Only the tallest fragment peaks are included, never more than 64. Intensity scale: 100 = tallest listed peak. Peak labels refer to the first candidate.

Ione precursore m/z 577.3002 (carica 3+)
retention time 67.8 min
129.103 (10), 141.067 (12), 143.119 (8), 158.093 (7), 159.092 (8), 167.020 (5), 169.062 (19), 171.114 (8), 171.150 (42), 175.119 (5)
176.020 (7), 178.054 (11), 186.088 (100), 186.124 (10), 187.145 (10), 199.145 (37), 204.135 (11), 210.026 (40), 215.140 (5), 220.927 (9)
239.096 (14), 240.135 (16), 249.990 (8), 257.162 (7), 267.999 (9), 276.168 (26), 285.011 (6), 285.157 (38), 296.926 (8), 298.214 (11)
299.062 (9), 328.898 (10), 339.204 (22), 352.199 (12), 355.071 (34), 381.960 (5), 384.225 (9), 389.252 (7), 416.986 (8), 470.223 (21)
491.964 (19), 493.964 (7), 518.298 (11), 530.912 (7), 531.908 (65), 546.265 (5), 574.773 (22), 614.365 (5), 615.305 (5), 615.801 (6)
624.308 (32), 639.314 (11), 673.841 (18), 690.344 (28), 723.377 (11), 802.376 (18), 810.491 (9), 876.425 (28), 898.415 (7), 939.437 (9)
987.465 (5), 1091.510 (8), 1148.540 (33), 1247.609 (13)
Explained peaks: 204.135 y2 +GK, 389.252 y4 +GK, 518.298 y5 +E, 690.344 y7 +GD, 876.425 y8 +W, 1091.510 y10 +SQ, 546.265 y10++, 1148.540 y11 +G, 574.773 y11++, 1247.609 y12 +V, 624.308 y12++, 673.841 y13++ +V, 723.377 y14++ +V, 186.088 b2 +AN, 285.157 b3 +V, 384.225 b4 +V, 129.103 y1-H2O, 186.124 y2-H2O, 987.465 y9-NH3, 169.062 b2-NH3, 158.093 a2, 257.162 a3, 171.150 int VV-CO, 199.145 int VV, 298.214 int VVV, 159.092 W immonium
Peptide call: ANVVVVGSQWGDEGKGK
Estimated confidence: secure, 99%
Modified residues: none | Monoisotopic mass: 1728.8795 Da | Observed mass: 1728.879 Da

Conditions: Proteins were proteolysed with trypsin. Instrument used: Q Exactive.